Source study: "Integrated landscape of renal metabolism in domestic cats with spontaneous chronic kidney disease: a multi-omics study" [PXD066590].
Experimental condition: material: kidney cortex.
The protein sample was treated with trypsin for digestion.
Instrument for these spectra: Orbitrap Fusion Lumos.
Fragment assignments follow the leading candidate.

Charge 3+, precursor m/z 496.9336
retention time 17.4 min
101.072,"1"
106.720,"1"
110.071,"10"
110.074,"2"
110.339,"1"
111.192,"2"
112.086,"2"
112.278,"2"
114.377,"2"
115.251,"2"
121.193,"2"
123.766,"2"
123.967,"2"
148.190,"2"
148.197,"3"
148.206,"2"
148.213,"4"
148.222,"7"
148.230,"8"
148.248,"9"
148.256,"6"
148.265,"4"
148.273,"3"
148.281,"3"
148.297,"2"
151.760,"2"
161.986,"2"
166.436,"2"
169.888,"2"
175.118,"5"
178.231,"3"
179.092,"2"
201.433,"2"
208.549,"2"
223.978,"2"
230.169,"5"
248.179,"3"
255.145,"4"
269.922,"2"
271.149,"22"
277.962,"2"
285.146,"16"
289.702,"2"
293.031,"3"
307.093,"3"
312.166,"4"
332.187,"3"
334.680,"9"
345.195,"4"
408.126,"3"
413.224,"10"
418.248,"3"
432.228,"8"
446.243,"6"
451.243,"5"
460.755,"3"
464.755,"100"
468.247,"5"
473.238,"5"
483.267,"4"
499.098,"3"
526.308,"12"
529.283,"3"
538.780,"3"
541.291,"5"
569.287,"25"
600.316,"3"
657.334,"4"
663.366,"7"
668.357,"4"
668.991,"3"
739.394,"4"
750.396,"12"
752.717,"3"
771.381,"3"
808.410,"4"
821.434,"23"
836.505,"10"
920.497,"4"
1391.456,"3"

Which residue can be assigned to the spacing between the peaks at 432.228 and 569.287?
Gap 137.059: histidine (H), residue mass 137.059.

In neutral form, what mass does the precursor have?
That works out to 1487.779 Da: (m/z − 1.00728) × 3.

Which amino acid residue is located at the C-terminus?
That is arginine (R).

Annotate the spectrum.
175.118  y1 +R
413.224  y3 +HT
526.308  y4 +L
663.366  y5 +H
332.187  y5^2+
750.396  y6 +S
821.434  y7 +A
920.497  y8 +V
460.755  y8^2+
529.283  y9^2+ +H
345.195  b1 +(+229.16)-D
432.228  b2 +S
569.287  b3 +H
285.146  b3^2+
668.357  b4 +V
334.680  b4^2+
739.394  b5 +A
255.145  y4-NH3^2+
808.410  b6-H2O
473.238  b7-H2O^2+
541.291  a3
110.071  immonium H
112.086  immonium R-NH3
230.169  intact tag

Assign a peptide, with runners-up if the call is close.
(+229.16)-DSHVASHLHTR 99%

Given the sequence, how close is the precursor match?
m/z calculated: 496.9338. Resulting error: -0.4 ppm.